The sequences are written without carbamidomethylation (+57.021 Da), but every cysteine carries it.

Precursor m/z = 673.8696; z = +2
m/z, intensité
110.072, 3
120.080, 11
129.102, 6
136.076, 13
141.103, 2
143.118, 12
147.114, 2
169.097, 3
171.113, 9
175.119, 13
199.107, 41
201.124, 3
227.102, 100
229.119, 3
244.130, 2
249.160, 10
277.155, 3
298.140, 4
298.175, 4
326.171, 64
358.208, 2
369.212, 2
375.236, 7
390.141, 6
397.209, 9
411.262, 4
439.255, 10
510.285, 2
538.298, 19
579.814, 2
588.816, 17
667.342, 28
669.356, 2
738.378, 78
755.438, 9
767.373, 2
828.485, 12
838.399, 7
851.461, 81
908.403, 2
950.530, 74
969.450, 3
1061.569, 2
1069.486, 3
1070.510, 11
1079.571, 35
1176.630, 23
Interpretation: VAPEVIAEYTVR (prob. 99%)
PTMs: none
Mass error: +0.4 ppm
Bond coverage: 9 of 11
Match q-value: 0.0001
Observed mass: 1345.725 Da
Peak assignments: 136.08 -> immonium Y, 141.10 -> internal AP-CO, 143.12 -> a2, 169.10 -> internal AP, 171.11 -> b2, 175.12 -> y1, 199.11 -> internal PE-CO, 201.12 -> internal TV, 227.10 -> internal PE, 229.12 -> internal EV, 298.14 -> internal APE, 326.17 -> internal PEV, 358.21 -> y3-NH3, 369.21 -> a4, 375.24 -> y3, 397.21 -> b4, 439.26 -> internal PEVI, 538.30 -> y4, 579.81 -> y10-H2O 2+, 588.82 -> y10 2+, 667.34 -> y5, 738.38 -> y6, 851.46 -> y7, 950.53 -> y8, 1061.57 -> y9-H2O, 1079.57 -> y9, 1176.63 -> y10

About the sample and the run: The protease here was trypsin. The instrument was Q Exactive.